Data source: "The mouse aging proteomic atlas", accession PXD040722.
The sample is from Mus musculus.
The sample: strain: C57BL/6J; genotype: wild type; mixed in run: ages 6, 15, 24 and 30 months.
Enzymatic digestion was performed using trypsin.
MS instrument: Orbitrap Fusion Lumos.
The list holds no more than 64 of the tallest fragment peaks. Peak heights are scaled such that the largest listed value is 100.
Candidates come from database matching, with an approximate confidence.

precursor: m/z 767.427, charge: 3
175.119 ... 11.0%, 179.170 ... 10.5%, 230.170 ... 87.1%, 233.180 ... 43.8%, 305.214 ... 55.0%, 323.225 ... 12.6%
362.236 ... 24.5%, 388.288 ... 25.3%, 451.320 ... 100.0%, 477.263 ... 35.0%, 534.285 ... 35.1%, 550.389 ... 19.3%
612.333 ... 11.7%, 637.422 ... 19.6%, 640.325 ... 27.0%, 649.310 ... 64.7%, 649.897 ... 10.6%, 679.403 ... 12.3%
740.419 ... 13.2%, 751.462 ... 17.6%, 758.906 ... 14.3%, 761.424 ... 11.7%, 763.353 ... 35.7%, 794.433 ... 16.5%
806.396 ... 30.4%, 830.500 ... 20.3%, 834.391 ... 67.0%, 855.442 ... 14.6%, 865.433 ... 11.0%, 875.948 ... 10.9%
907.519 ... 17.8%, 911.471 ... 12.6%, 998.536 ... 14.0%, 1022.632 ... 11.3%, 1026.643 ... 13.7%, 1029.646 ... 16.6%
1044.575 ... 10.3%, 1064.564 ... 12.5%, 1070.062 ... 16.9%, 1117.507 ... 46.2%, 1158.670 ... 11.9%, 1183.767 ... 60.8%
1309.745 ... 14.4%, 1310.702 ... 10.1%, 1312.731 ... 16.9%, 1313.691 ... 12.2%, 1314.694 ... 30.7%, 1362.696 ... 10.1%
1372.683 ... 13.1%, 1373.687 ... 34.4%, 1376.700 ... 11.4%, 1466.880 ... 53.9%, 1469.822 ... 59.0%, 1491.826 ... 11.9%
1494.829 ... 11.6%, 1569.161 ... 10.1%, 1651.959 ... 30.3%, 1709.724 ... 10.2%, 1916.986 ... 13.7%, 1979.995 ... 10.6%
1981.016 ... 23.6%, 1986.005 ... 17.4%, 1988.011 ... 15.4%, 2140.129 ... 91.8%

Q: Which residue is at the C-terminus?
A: Residue: lysine (K).

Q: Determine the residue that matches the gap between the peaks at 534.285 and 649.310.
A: The difference is 115.025, which corresponds to aspartate (D), residue mass 115.027.

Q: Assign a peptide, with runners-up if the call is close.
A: [TMTpro]-GGDDGGAPADK[TMTpro]NSVK[TMTpro]
Reliability: confident

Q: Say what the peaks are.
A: 451.320: y1, 550.389: y2, 637.422: y3, 751.462: y4, 1183.767: y5, 649.897: y6²⁺, 1466.880: y8, 1651.959: y11, 362.236: b1, 534.285: b3, 649.310: b4, 763.353: b6, 834.391: b7, 1117.507: b10, 875.948: b13²⁺, 806.396: a7, 761.424: precursor-H2O³⁺, 305.214: whole tag

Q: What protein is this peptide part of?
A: WD repeat-containing protein 81 (Wdr81, Q5ND34), residues 1120 to 1134.